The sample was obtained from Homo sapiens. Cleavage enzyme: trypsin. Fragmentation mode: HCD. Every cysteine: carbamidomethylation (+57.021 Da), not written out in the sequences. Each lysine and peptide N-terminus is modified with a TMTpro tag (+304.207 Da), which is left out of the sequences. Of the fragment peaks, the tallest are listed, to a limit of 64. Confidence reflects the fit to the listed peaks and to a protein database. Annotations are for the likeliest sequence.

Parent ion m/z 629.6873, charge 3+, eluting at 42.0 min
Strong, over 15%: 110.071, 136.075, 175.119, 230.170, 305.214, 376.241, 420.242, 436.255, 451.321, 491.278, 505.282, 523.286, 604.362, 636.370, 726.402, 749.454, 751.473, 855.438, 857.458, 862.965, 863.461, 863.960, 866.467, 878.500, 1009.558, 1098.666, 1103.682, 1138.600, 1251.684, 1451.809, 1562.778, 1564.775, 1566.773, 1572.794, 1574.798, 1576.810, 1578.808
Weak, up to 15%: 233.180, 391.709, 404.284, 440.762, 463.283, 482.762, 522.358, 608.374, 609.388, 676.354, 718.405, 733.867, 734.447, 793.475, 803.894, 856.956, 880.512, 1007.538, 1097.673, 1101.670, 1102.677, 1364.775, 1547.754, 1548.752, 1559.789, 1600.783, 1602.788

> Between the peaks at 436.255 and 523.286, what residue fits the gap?
The step is 87.031; serine (S) has residue mass 87.032 and matches it.

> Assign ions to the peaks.
175.119 (y1); 305.214 (intact tag); 376.241 (y4++); 436.255 (b1); 440.762 (y5++); 505.282 (y6++); 523.286 (b2); 608.374 (a3); 636.370 (b3); 726.402 (y10++); 734.447 (y4-NH3); 749.454 (b4); 751.473 (y4); 878.500 (b5); 880.512 (y5); 1007.538 (b6); 1009.558 (y6); 1138.600 (y7); 1251.684 (y8); 1364.775 (y9); 1451.809 (y10)

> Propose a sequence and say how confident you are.
MSLIEEEGSKR
Reliability: high, 99%

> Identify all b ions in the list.
b1, b2, b3, b4, b5 and b6.

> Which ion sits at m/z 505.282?
Ion: y6++. m/z: 505.282. Corresponds to the last 6 residues (EEGSKR), charge 2+.

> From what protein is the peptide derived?
Glycogen phosphorylase, liver form (PYGL, P06737), residues 429 to 439.